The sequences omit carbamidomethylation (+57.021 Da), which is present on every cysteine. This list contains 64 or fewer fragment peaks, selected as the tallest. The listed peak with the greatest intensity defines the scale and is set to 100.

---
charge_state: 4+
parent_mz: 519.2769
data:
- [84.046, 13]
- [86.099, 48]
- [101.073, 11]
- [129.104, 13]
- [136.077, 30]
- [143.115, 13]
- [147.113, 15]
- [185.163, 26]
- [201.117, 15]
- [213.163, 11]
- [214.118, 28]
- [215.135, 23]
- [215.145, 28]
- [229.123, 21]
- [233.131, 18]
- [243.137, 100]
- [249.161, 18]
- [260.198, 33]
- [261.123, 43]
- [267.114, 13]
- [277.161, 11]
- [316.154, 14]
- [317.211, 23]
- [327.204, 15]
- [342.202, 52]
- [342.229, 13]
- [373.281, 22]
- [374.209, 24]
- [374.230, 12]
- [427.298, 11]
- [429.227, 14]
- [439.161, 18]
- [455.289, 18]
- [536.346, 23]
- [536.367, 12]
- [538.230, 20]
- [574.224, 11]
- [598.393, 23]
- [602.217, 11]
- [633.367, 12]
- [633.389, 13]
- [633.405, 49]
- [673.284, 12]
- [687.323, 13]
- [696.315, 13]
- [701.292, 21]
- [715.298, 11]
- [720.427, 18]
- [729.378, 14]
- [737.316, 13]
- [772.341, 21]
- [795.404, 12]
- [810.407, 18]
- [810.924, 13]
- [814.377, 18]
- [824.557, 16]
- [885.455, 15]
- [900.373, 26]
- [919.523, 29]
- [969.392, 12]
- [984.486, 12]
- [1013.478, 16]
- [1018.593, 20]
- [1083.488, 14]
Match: IEVLYGDEHVAQSPYILK, 0.99
Chemical formula: C96H148N22O29 | Calculated monoisotopic mass: 2073.0783 Da | Error: +0.1 ppm | Share of listed intensity explained: 41% | Source protein: Protein O-glucosyltransferase 3 (POGLUT3, Q7Z4H8) | Position in protein: 116-133 | Species: Homo sapiens | Observed mass: 2073.078 Da
What each peak is: 243.137 (b2) | 342.202 (b3) | 633.405 (y5) | 86.099 (imm(L/I)) | 260.198 (y2) | 136.077 (imm(Y)) | 919.523 (y8) | 374.209 (PYI internal) | 536.346 (y4) | 373.281 (y3) | 1018.593 (y9) | 455.289 (b4) | 720.427 (y6) | 439.161 (GDEH internal) | 810.407 (y14(2+)) | 147.113 (y1) | 129.104 (y1-H2O)

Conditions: Source organism: Homo sapiens. The proteins underwent trypsin digestion. Instrument: TripleTOF 5600.